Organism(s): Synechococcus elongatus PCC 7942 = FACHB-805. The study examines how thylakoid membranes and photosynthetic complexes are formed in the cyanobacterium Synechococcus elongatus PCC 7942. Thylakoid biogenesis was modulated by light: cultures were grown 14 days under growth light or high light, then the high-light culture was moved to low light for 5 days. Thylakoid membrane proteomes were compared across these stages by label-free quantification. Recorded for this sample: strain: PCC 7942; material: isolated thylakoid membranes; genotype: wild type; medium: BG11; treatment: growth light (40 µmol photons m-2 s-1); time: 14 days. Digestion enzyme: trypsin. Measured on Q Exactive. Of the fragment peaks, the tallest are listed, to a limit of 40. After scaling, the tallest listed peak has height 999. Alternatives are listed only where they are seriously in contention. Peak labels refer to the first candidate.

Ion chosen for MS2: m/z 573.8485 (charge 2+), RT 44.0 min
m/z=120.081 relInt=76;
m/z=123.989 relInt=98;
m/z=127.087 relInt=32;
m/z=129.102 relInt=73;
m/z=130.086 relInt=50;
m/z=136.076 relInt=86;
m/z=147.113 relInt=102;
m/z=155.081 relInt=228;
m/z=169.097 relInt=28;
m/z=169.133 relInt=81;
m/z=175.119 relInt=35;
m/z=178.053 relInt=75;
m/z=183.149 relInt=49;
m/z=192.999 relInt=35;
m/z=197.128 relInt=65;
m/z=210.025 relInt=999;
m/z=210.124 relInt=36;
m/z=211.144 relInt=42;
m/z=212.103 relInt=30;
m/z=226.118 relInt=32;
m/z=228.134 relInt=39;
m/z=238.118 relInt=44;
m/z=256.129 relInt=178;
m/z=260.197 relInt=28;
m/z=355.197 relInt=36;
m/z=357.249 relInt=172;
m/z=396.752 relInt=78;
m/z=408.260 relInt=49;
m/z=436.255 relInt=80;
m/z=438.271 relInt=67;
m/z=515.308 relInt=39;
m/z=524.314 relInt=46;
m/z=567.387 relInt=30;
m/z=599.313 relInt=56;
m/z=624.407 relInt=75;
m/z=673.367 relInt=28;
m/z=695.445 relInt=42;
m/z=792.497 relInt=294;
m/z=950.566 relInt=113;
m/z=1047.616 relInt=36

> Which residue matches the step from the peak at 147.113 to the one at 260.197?
The peaks are 113.084 apart, matching leucine or isoleucine (L/I) with residue mass 113.084.

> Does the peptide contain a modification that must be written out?
No reportable modification.

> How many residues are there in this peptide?
It contains 12 residues.

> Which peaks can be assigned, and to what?
* 147.113 = y1
* 260.197 = y2
* 357.249 = y3
* 567.387 = y5
* 624.407 = y6
* 695.445 = y7
* 792.497 = y8
* 396.752 = y8 2+
* 950.566 = y10
* 1047.616 = y11
* 524.314 = y11 2+
* 197.128 = b2
* 355.197 = b4
* 129.102 = y1-H2O
* 130.086 = y1-NH3
* 438.271 = y9-H2O 2+
* 515.308 = y11-H2O 2+
* 169.133 = a2
* 226.118 = int PAG
* 238.118 = int PGT-H2O
* 256.129 = int PGT
* 436.255 = int PAGPL

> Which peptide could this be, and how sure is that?
VPGTPAGPLPLK
Chance of being right: 0.99

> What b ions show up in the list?
b2 and b4.

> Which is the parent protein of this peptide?
General secretion pathway protein D (Synpcc7942_2450, Q31KD9), residues 424 to 435 (not unique: other genes encoding it, 1).

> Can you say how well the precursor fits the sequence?
+1.4 ppm, based on a calculated m/z of 573.8477.